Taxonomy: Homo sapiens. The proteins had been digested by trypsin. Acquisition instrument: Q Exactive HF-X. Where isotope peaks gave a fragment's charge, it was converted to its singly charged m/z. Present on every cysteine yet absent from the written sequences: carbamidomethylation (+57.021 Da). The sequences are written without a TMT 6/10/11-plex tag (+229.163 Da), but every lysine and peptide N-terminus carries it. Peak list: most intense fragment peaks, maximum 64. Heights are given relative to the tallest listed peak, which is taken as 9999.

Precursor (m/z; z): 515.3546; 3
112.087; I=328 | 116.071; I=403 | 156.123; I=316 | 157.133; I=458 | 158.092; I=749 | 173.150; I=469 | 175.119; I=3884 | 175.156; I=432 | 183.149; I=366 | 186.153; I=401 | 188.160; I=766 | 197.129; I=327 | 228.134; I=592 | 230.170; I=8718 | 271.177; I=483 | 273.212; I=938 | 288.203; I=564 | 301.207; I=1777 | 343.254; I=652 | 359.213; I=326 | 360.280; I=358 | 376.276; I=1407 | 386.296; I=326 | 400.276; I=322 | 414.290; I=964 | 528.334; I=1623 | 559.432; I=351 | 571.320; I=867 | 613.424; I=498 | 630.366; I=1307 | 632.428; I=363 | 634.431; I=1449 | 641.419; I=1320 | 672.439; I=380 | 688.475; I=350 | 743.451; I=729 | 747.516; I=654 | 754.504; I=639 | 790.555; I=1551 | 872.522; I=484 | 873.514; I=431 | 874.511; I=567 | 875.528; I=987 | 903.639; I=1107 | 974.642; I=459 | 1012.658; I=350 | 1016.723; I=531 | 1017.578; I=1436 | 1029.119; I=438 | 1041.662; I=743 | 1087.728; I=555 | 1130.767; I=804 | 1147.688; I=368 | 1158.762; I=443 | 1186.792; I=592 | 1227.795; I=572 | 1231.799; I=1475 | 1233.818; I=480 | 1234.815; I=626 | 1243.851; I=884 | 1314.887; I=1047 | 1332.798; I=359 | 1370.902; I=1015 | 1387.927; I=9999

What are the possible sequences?
ALNLIGKK, very strong

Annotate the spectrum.
230.170: whole tag
273.212: a1+
301.207: b1+
376.276: y1+
386.296: a2+
414.290: b2+
528.334: b3+
613.424: a4+
641.419: b4+
754.504: b5+
790.555: y3+
903.639: y4+
1016.723: y5+
1130.767: y6+
1243.851: y7+

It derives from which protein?
A-kinase anchor protein 1, mitochondrial (AKAP1, Q92667), residues 667 to 674.

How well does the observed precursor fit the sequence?
Computed m/z 515.3549, giving -0.7 ppm error.

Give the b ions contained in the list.
b1, b2, b3, b4 and b5.